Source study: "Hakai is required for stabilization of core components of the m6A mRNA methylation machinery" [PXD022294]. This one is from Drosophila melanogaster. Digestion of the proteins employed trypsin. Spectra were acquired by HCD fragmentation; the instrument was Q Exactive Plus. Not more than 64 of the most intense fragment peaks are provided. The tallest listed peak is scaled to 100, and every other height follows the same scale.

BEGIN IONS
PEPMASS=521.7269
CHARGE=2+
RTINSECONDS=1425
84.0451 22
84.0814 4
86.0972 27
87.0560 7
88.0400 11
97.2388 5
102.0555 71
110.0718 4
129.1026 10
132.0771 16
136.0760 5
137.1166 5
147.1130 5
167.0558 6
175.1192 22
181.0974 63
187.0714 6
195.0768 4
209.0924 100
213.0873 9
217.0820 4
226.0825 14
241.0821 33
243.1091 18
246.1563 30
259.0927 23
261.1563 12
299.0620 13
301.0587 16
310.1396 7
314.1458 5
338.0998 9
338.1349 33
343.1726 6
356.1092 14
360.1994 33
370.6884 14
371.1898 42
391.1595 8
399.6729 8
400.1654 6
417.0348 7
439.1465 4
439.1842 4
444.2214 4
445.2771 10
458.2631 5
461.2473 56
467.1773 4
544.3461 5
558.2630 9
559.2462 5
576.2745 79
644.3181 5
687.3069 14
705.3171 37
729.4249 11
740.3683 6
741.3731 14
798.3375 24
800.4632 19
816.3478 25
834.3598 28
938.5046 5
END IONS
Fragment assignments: 175.1192 -> y1, 246.1563 -> y2, 360.1994 -> y3, 461.2473 -> y4, 576.2745 -> y5, 705.3171 -> y6, 834.3598 -> y7, 209.0924 -> b2, 338.1349 -> b3, 467.1773 -> b4, 343.1726 -> y3-17, 444.2214 -> y4-17, 558.2630 -> y5-18, 559.2462 -> y5-17, 687.3069 -> y6-18, 816.3478 -> y7-18, 84.0451 -> a1, 181.0974 -> a2, 310.1396 -> a3, 439.1842 -> a4, 217.0820 -> DT internal, 241.0821 -> EE-18 internal, 259.0927 -> EE internal, 87.0560 -> immonium N, 88.0400 -> immonium D, 102.0555 -> immonium E
Peptide call: (-17.03)-QPEEDTNAR [99%]
Mods: cyclisation to pyroglutamate on the N-terminus
Explained intensity: 65%
Backbone bonds with an ion: 7 of 8
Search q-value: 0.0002
From protein: protein-serine/threonine phosphatase (PpD3, Q9VH81)
Taxon: Drosophila melanogaster
Precursor neutral mass: 1041.439 Da
Residues whose order the peaks leave open: Q1-P2
Looks chimeric with: NQANAVAINK (2+), giving 147.1130 -> y1, 243.1091 -> b2, 261.1563 -> y2, 314.1458 -> b3, 445.2771 -> y4, 544.3461 -> y5, 729.4249 -> y7, 800.4632 -> y8